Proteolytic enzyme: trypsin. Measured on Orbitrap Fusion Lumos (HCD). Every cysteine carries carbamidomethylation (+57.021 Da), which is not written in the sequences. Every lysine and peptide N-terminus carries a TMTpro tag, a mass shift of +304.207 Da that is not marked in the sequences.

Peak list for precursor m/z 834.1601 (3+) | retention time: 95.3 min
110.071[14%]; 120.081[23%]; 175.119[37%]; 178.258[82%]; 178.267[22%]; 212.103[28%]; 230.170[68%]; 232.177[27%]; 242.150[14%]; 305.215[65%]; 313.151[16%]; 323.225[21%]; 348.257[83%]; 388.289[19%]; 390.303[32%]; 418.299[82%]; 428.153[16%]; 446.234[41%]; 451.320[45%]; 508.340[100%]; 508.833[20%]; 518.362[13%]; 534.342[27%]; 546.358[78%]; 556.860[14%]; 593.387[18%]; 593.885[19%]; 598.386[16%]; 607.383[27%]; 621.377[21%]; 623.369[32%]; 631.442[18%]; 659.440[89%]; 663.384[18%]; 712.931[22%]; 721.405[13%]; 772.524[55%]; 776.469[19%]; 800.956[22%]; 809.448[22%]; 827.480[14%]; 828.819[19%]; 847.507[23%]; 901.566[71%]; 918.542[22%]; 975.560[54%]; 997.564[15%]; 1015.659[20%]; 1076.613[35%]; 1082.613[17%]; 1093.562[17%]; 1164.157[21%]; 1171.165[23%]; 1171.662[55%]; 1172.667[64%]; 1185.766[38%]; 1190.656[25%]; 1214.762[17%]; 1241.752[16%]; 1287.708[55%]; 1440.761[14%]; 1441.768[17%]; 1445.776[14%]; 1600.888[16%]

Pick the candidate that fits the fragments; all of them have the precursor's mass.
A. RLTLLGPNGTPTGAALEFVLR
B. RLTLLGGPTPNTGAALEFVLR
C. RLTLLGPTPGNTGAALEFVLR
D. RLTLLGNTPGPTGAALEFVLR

Answer: B
The number of matched b and y ions is 12 for A, 16 for B, 13 for C and 11 for D.

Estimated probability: 98%
Explained peaks: 175.12 y1; 534.34 y4; 663.38 y5; 776.47 y6; 847.51 y7; 918.54 y8; 975.56 y9; 1076.61 y10; 1190.66 y11; 1287.71 y12; 1015.66 b7; 508.34 b7²⁺; 556.86 b8²⁺; 607.38 b9²⁺; 712.93 b11²⁺; 827.48 b14²⁺; 598.39 b9-H2O²⁺; 212.10 int(GGP); 313.15 int(TPN); 120.08 imm. F; 305.22 cleaved tag
Likely also present: LQLLEPFDKWDGK (3+, m/z 834.50): 451.32 y1; 546.36 b2; 623.37 y3; 659.44 b3; 772.52 b4; 809.45 y4; 901.57 b5; 1241.75 y5